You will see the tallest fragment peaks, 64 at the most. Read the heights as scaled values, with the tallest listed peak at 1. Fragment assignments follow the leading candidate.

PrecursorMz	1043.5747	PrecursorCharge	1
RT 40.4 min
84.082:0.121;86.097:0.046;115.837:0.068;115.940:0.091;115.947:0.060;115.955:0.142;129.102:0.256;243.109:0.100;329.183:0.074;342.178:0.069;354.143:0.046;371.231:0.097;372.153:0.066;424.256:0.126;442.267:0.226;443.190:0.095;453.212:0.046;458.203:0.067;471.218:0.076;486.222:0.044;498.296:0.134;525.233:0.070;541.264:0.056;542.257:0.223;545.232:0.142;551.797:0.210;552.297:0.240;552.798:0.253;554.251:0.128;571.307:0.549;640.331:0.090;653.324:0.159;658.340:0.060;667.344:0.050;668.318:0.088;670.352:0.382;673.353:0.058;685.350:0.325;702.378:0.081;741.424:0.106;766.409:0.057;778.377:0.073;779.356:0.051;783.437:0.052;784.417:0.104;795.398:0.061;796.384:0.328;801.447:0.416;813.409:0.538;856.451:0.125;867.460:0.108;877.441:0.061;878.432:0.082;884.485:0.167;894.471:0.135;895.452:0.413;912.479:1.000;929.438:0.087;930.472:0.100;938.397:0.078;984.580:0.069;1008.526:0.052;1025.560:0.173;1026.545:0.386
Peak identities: 673.35 [y6]; 801.45 [y7]; 371.23 [b3]; 442.27 [b4]; 571.31 [b5]; 685.35 [b6]; 813.41 [b7]; 912.48 [b8]; 783.44 [y7-H2O]; 784.42 [y7-NH3]; 424.26 [b4-H2O]; 667.34 [b6-H2O]; 668.32 [b6-NH3]; 795.40 [b7-H2O]; 796.38 [b7-NH3]; 894.47 [b8-H2O]; 895.45 [b8-NH3]; 884.49 [a8]; 1025.56 [prec-H2O]; 1026.55 [prec-NH3]; 243.11 [NQ internal]; 329.18 [EKA internal]; 342.18 [NQV internal]; 354.14 [ENQ-H2O internal]; 372.15 [ENQ internal]; 443.19 [AENQ internal]; 471.22 [ENQV internal]; 84.08 [Imm-K-NH3]; 86.10 [Imm-L/I]
Leading candidate: LEKAENQVL 0.99
Mods: none | Molecular formula: C45H78N12O16 | Monoisotopic mass: 1042.5659 Da | Error: +1.5 ppm | Share of listed intensity explained: 60% | Backbone bonds with an ion: 7 of 8 | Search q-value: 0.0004 | Protein: B-cell receptor-associated protein 31 (BCAP31, P51572) | Species: Homo sapiens | Measured neutral mass: 1042.567 Da

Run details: The sample was prepared from Homo sapiens. The sample: strain: HMy2.C1R transfected with HLA-B*40:02; material: B lymphoblastoid cells; extract: HLA class I-bound peptides (W6/32 immunoaffinity, acid elution). The peptides were measured without protease digestion. Fragmentation by HCD; spectra measured on Q Exactive.